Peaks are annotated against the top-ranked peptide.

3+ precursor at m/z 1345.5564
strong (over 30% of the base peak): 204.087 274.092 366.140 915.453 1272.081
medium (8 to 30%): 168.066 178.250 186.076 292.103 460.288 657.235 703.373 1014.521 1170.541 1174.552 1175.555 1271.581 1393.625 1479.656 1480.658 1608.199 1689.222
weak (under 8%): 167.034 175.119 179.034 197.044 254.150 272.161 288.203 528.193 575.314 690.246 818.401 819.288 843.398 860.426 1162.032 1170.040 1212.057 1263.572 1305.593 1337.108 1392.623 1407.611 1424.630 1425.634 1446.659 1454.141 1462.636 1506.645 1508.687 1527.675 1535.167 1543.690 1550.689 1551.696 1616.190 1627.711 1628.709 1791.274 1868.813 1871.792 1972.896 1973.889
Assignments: y1 at 175.119, y2 at 288.203, y4 at 460.288, y5 at 575.314, y6 at 703.373, y7 at 818.401, y8 at 915.453, y9 at 1014.521, y10 at 1174.552, y11 at 1305.593, y12 at 1392.623, y13 at 1479.656, y14 at 1550.689, b3 at 272.161, b8 at 860.426, b13 at 1424.630, y13-NH3 at 1462.636, b3-H2O at 254.150, b8-NH3 at 843.398, b13-NH3 at 1407.611, oxonium HexNAc-2H2O at 168.066, oxonium HexNAc-H2O at 186.076, oxonium HexNAc at 204.087, oxonium NeuAc-H2O at 274.092, oxonium NeuAc at 292.103, oxonium HexHexNAc at 366.140, oxonium Hex2HexNAc at 528.193, oxonium HexHexNAcNeuAc at 657.235, Y0++ at 1170.040, Y1++ at 1271.581, Y3++ at 1454.141, Y4++ at 1535.167, Y5++ at 1616.190, Y0++ isotope at 1170.541, y10 isotope at 1175.555, Y1++ isotope at 1272.081, y12 isotope at 1393.625, b13 isotope at 1425.634, y13 isotope at 1480.658, y14 isotope at 1551.696
Possible sequences:
  GLTFQQN[Glycan:HexNAc3Hex4Fuc1NeuAc1]ASSMC[Carbamidomethyl]VPDQDTAIR with an M+1 precursor: probable, 90%
Modifications: an N-glycan of composition HexNAc3Hex4Fuc1NeuAc1 on N7 and carbamidomethylation on C12
Calculated mass: 4032.6709 Da
Matched intensity: 86%
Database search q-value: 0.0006
Measured neutral mass: 4033.647 Da (M+1 peak)

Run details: The sample derives from Homo sapiens. The proteins underwent trypsin digestion. Which instrument and fragmentation? Orbitrap Fusion Lumos and HCD.